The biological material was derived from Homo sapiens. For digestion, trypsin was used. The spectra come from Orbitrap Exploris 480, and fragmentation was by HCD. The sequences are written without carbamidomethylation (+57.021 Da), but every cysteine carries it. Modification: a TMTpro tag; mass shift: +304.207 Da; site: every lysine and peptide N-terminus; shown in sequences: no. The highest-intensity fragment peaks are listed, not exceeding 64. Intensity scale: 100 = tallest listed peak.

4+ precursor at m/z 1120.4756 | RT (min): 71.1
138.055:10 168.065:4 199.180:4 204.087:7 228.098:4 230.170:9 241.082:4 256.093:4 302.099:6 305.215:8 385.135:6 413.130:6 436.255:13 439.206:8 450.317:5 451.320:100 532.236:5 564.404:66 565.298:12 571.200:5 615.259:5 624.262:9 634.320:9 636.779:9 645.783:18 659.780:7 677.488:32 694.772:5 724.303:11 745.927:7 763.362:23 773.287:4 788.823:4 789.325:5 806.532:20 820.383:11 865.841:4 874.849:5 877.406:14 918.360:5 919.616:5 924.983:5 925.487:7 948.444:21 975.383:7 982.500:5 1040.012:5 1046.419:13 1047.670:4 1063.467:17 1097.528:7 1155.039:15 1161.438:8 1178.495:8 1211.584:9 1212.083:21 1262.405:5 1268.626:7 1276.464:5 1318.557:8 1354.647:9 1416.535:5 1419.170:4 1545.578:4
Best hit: MES[Phospho]EGGADDS[Phospho]AEEGDLLDDDDNEDRGDDQLELIK
Certainty: secure, 99%
Modifications: phosphorylation on S3 and phosphorylation on S10
Molecular formula: C162[13C]14H280N42[15N]4O83P2S
Explained intensity: 71%
Cleavages seen: 20 of 33
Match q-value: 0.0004
Protein match: Heterogeneous nuclear ribonucleoproteins C1/C2 (HNRNPC, P07910)
Organism: Homo sapiens
Precursor neutral mass: 4477.873 Da
Peak labels: 302.099 -> ADD internal | 305.215 -> whole tag | 436.255 -> b1 | 451.320 -> y1 | 564.404 -> y2 | 565.298 -> b2 | 634.320 -> b3-98 | 677.488 -> y3 | 745.927 -> y10^2+ | 763.362 -> b4-98 | 806.532 -> y4 | 820.383 -> b5-98 | 877.406 -> b6-98 | 918.360 -> b5 | 919.616 -> y5 | 924.983 -> y13^2+ | 925.487 -> y13^2+ iso1 | 948.444 -> b7-98 | 975.383 -> b6 | 982.500 -> y14^2+ | 1040.012 -> y15^2+ | 1046.419 -> b7 | 1047.670 -> y6 | 1063.467 -> b8-98 | 1097.528 -> y16^2+ | 1155.039 -> y17^2+ | 1161.438 -> b8 | 1178.495 -> b9-98 | 1211.584 -> y18^2+ | 1212.083 -> y18^2+ iso1 | 1276.464 -> b9 | 1416.535 -> b11-98 | 1545.578 -> b12-98